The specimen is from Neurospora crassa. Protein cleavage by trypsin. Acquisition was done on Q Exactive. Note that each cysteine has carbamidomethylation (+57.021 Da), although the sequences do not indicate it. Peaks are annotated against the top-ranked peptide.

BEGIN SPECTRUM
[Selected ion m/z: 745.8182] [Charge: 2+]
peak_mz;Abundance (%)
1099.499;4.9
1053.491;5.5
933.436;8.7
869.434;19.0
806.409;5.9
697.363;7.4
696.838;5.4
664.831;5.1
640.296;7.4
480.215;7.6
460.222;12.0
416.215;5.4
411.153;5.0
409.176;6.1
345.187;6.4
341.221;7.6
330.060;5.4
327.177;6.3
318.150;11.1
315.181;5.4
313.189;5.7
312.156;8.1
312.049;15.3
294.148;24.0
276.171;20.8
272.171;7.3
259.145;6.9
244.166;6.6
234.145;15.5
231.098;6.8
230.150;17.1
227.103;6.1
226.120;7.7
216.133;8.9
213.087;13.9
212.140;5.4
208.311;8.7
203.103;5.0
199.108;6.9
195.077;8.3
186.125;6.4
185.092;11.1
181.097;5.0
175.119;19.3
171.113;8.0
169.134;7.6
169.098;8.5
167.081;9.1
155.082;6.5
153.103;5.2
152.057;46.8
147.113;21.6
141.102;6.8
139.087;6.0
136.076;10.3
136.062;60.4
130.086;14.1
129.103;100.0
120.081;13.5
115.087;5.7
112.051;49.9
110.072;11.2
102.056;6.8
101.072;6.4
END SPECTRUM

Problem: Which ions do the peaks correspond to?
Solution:
m/z 147.113: y1
m/z 294.148: y2
m/z 409.176: y3
m/z 480.215: y4
m/z 933.436: y8
m/z 276.171: b2
m/z 129.103: y1-H2O
m/z 130.086: y1-NH3
m/z 230.150: y2-CH4SO
m/z 416.215: y4-CH4SO
m/z 869.434: y8-CH4SO
m/z 259.145: b2-NH3
m/z 460.222: b4-H3PO4
m/z 1099.499: b10-H3PO4
m/z 101.072: Imm-Q
m/z 102.056: Imm-E
m/z 120.081: Imm-F

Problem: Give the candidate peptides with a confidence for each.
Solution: KFS(ph)DPEVQADM(ox)K (confident, 99%)

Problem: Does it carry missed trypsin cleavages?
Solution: missed=1; after K1.